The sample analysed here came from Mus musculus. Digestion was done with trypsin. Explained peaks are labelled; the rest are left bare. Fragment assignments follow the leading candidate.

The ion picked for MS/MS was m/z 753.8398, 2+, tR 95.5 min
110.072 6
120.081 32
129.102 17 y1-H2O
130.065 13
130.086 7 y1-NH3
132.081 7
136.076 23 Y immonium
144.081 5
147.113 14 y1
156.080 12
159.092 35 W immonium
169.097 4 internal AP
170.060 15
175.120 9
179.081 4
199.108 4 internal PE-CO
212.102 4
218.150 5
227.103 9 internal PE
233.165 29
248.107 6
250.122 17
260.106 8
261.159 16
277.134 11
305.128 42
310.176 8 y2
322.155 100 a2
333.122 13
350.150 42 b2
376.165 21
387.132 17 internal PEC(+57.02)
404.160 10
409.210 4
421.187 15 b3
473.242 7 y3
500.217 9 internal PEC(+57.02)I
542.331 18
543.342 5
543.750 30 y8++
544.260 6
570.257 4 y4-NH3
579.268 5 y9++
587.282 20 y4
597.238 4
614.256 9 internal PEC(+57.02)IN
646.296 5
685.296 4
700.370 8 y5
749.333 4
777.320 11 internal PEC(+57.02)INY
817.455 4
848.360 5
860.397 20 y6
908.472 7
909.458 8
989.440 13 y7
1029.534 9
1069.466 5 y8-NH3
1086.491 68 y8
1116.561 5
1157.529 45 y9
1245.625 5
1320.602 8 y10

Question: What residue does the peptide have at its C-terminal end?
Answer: That is lysine (K).

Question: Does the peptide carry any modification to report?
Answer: Yes, it bears carbamidomethylation on C6.

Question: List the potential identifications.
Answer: WYAPEC(+57.02)INYYK (confidence 99%)

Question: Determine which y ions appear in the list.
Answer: y1, y2, y3, y4, y5, y6, y7, y8, y9 and y10.

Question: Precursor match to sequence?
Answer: The computed m/z is 753.8397; the error is therefore +0.1 ppm.

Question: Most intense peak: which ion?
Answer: The ion observed at m/z 322.155 is a2. It represents the first 2 residues (WY), charge 1+, minus CO.